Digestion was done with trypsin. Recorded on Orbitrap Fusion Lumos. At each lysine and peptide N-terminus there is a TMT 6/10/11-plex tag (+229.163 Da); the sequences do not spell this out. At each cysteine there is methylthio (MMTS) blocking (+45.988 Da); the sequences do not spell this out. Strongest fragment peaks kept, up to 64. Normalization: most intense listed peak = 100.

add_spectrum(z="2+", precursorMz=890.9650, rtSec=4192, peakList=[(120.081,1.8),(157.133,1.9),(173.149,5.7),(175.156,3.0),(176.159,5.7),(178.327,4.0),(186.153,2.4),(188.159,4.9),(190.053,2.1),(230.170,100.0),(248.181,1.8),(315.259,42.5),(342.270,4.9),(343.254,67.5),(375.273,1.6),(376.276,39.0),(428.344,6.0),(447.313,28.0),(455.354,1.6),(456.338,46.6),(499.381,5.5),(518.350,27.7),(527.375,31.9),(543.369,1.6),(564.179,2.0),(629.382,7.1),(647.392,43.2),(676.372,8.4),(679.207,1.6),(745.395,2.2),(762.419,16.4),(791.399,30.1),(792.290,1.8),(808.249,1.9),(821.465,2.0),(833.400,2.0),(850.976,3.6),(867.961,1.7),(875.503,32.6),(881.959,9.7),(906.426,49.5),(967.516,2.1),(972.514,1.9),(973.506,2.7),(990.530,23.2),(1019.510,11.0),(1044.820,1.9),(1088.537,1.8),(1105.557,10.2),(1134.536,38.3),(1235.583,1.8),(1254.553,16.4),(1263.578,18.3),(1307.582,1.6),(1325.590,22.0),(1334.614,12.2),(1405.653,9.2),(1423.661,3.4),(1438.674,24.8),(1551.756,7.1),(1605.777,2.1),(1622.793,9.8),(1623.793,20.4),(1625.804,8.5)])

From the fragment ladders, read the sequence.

The precursor at m/z 890.9650, charge 2+, has a neutral mass of 1779.915 Da.

Take water plus a proton (19.018) as the start and read the y series from the C-terminus:
y1 376.276: +357.258 = K(+229.16)
y2 447.313: +71.037 = A
y3 518.350: +71.037 = A
y4 647.392: +129.042 = E
y5 762.419: +115.027 = D
y6 875.503: +113.084 = L/I
y7 990.530: +115.027 = D
y8 1105.557: +115.027 = D
y9 1254.553: +148.996 = C(+45.99)
y10 1325.590: +71.037 = A
y11 1438.674: +113.084 = L/I
Remainder from the last y ion to MH+: 342.25 = L/I with the terminal +229.16

Start at 1.007 (a proton) and follow the b series from the N-terminus:
b1 343.254: +342.247 = L/I with the terminal +229.16
b2 456.338: +113.084 = L/I
b3 527.375: +71.037 = A
b4 676.372: +148.997 = C(+45.99)
b5 791.399: +115.027 = D
b6 906.426: +115.027 = D
b7 1019.510: +113.084 = L/I
b8 1134.536: +115.026 = D
b9 1263.578: +129.042 = E
b10 1334.614: +71.036 = A
b11 1405.653: +71.039 = A
Taking water and the last b ion from MH+ leaves 357.26 = K(+229.16)

Record: peptide ILACDDLDEAAK, matched; mass 1779.915 Da, calculated. Caveat: nothing in these steps tells L from I.

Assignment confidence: 99%
Assigned peaks:
230.170  tag ion
343.254  b1
906.426  b6
456.338  b2
647.392  y4
315.259  a1
376.276  y1
1134.536  b8
875.503  y6
527.375  b3
791.399  b5
447.313  y2
518.350  y3
1438.674  y11
990.530  y7
1325.590  y10
1263.578  b9
1254.553  y9
762.419  y5
1334.614  b10
1019.510  b7
1105.557  y8
881.959  precursor-H2O 2+
1405.653  b11
676.372  b4
629.382  y4-H2O
428.344  a2
499.381  a3
973.506  y7-NH3
745.395  y5-NH3
972.514  y7-H2O
1235.583  a9
1088.537  y8-NH3
1307.582  y10-H2O